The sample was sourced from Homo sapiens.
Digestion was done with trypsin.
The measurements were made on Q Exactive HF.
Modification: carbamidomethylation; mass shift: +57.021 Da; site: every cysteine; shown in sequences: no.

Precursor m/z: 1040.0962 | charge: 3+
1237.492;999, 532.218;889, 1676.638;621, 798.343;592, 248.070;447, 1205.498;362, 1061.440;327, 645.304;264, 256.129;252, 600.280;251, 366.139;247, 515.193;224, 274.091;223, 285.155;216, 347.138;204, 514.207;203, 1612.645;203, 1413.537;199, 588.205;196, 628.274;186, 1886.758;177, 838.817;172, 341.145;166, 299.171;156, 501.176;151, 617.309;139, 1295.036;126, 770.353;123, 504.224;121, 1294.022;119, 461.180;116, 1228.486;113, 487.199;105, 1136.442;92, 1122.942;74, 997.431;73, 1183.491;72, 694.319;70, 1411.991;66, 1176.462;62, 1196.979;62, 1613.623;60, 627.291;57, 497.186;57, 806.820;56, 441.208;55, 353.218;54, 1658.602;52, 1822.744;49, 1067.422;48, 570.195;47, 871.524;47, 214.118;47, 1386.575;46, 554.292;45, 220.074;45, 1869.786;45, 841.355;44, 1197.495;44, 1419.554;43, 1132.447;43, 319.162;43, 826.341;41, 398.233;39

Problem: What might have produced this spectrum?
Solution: SCVNAIPDQCSPLPCNEDGYM[Oxidation]SCKDGK
Reliability: 99%

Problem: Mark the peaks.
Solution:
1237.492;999 y(21)^2, 532.218;889 b(5), 1676.638;621 y(14), 798.343;592 n/a, 248.070;447 b(2), 1205.498;362 y(21)-64^2, 1061.440;327 y(9), 645.304;264 b(6), 256.129;252 n/a, 600.280;251 n/a, 366.139;247 n/a, 515.193;224 b(5)-17, 274.091;223 n/a, 285.155;216 internal VNA, 347.138;204 b(3), 514.207;203 b(5)-18, 1612.645;203 y(14)-64, 1413.537;199 n/a, 588.205;196 internal PDQCS, 628.274;186 b(6)-17, 1886.758;177 y(16), 838.817;172 y(14)^2, 341.145;166 internal PDQ, 299.171;156 internal NAI, 501.176;151 internal PDQC, 617.309;139 a(6), 1295.036;126 n/a, 770.353;123 n/a, 504.224;121 a(5), 1294.022;119 y(22)^2, 461.180;116 b(4), 1228.486;113 y(21)-18^2, 487.199;105 n/a, 1136.442;92 n/a, 1122.942;74 y(19)-17^2, 997.431;73 n/a, 1183.491;72 n/a, 694.319;70 y(6), 1411.991;66 n/a, 1176.462;62 y(10), 1196.979;62 n/a, 1613.623;60 n/a, 627.291;57 b(6)-18, 497.186;57 n/a, 806.820;56 y(14)-64^2, 441.208;55 n/a, 353.218;54 n/a, 1658.602;52 n/a, 1822.744;49 n/a, 1067.422;48 y(18)^2, 570.195;47 n/a, 871.524;47 n/a, 214.118;47 internal VN, 1386.575;46 y(24)^2, 554.292;45 n/a, 220.074;45 a(2), 1869.786;45 n/a, 841.355;44 y(7), 1197.495;44 n/a, 1419.554;43 y(12), 1132.447;43 n/a, 319.162;43 y(3), 826.341;41 n/a, 398.233;39 n/a

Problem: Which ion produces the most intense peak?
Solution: It is y(21)^2 at m/z 1237.492: the last 21 residues (PDQCSPLPCNEDGYMSCKDGK), charge 2+.

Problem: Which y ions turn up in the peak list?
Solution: y3, y6, y7, y9, y10, y12, y14, y16, y18, y21, y22 and y24.

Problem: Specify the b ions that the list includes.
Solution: b2, b3, b4, b5 and b6.